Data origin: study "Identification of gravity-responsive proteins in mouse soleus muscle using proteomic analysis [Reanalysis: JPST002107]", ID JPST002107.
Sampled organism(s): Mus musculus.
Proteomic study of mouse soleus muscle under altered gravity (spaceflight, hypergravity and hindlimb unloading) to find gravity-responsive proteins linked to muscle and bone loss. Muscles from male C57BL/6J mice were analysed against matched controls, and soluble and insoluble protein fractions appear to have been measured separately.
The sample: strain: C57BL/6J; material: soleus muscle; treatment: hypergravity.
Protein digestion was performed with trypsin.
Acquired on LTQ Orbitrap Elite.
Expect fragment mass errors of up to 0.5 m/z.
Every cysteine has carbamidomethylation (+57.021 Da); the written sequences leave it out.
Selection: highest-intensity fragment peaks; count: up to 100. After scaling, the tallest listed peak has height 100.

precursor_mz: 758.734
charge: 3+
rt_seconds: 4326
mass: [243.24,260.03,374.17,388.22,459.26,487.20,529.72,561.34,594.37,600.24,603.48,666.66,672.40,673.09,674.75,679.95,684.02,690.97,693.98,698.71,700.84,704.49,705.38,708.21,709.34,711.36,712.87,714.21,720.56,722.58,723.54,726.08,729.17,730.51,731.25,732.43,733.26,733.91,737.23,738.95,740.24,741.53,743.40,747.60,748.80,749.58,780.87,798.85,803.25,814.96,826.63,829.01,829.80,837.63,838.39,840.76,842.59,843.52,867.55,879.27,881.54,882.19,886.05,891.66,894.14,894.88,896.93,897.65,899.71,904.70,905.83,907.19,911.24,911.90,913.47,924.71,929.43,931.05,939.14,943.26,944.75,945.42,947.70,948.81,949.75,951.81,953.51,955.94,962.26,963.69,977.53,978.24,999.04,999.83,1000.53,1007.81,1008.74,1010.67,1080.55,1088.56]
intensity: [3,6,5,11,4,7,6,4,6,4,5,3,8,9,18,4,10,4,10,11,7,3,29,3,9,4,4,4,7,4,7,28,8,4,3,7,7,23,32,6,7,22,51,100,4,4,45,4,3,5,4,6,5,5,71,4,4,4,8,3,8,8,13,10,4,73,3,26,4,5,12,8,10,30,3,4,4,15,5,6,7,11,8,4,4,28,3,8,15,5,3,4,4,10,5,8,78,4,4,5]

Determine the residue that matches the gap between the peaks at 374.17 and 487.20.
The step is 113.03; leucine or isoleucine (L/I) has residue mass 113.08 and matches it.

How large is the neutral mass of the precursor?
Applying (m/z − 1.00728) × 3 yields 2273.180 Da.

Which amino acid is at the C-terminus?
That is arginine (R).

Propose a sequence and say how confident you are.
VCNLIDSGTKEGASILLDGRR
Confidence: firm, 99%

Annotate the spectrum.
260.03: b2, 374.17: b3, 388.22: y3, 487.20: b4, 726.08: y20^3+, 737.23: y14^2+, 780.87: y15^2+, 838.39: y16^2+, 842.59: y7, 894.88: y17^2+, 1000.53: y9, 1088.56: b10